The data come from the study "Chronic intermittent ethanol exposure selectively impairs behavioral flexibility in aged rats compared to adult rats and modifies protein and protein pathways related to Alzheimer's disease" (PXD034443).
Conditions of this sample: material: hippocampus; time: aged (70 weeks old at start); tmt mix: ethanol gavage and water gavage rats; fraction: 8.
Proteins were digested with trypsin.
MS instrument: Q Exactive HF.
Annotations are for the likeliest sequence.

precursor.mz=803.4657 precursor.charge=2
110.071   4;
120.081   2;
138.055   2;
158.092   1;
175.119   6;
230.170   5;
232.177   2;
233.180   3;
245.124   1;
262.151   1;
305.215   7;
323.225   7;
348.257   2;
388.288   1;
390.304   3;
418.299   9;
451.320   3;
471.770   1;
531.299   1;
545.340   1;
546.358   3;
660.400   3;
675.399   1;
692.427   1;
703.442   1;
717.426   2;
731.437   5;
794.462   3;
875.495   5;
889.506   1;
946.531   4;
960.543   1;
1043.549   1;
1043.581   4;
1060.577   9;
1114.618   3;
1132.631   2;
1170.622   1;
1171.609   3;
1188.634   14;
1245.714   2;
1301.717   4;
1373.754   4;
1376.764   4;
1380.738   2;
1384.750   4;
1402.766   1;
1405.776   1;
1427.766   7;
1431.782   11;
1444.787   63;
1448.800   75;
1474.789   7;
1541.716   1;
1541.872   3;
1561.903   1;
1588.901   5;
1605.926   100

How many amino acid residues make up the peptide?
13 residues long.

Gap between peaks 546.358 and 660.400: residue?
For a gap of 114.042, the match is asparagine (N), with residue mass 114.043.

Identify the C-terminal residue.
Residue: arginine (R).

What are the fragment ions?
175.119 [y1 +R]; 262.151 [y2 +S]; 545.340 [y5 +ALV]; 717.426 [y7 +AT]; 875.495 [y9 +AS]; 946.531 [y10 +A]; 1060.577 [y11 +N]; 1188.634 [y12 +Q]; 418.299 [b1 +(tmtpro)-L]; 546.358 [b2 +Q]; 660.400 [b3 +N]; 731.437 [b4 +A]; 889.506 [b6 +AS]; 960.543 [b7 +A]; 1132.631 [b9 +TA]; 1245.714 [b10 +L]; 158.092 [y1-NH3]; 245.124 [y2-NH3]; 1043.549 [y11-NH3]; 1170.622 [y12-H2O]; 1171.609 [y12-NH3]; 1043.581 [b8-H2O]; 1114.618 [b9-H2O]; 390.304 [a1]; 703.442 [a4]; 794.462 [p-H2O 2+]; 1605.926 [p]; 305.215 [tag ion]

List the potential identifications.
(tmtpro)-LQNAASATALVSR (prob. 0.99)

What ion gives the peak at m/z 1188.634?
At m/z 1188.634: y12, corresponding to the last 12 residues (QNAASATALVSR), charge 1+.